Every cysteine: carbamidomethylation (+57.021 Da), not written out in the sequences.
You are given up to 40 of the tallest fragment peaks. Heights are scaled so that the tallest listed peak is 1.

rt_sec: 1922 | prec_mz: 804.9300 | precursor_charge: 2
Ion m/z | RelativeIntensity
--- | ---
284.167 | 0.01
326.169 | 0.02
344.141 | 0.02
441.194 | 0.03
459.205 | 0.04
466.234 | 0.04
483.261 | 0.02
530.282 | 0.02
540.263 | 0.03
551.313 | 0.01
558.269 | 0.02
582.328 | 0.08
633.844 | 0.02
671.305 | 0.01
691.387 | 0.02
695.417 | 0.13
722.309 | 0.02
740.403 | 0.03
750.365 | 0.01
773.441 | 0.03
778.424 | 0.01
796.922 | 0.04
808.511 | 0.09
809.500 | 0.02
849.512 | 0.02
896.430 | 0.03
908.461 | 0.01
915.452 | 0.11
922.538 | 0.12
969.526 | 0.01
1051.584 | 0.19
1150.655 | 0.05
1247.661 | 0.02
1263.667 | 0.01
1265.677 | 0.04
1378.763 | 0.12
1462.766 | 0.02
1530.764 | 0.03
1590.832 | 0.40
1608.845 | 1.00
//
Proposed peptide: ETLDVENLLVQAHK
Conf.: high
Modifications: none; Elemental formula: C70H117N19O24; Calculated monoisotopic mass: 1607.8519 Da; Mass error: -4.0 ppm; Bonds covered: 12 of 13; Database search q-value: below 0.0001; From protein: Uncharacterized protein (PDIGIT_LOCUS7152, A0A9W4XJP5); Protein positions: 162-175; Species: Periconia digitata; Neutral mass: 1607.845 Da
Annotation:
* 1608.845 = precursor
* 1051.584 = y9
* 695.417 = y6
* 1378.763 = y12
* 922.538 = y8
* 808.511 = y7
* 582.328 = y5
* 1150.655 = y10
* 1265.677 = y11
* 466.234 = y4-NH3
* 459.205 = b4
* 441.194 = b4-H2O
* 540.263 = b5-H2O
* 740.403 = y13(2+)
* 896.430 = b8-H2O
* 1462.766 = b13
* 326.169 = b3-H2O
* 483.261 = y4
* 344.141 = int. DVE
* 558.269 = b5
* 1247.661 = y11-H2O
* 530.282 = a5
* 284.167 = y2

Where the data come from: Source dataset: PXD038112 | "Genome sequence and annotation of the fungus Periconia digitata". The sample derives from Periconia digitata. Conditions of this sample: strain: Y3 (CNCM I-4278); material: mycelium. Proteins were proteolysed with trypsin. The measurements were made on timsTOF Pro.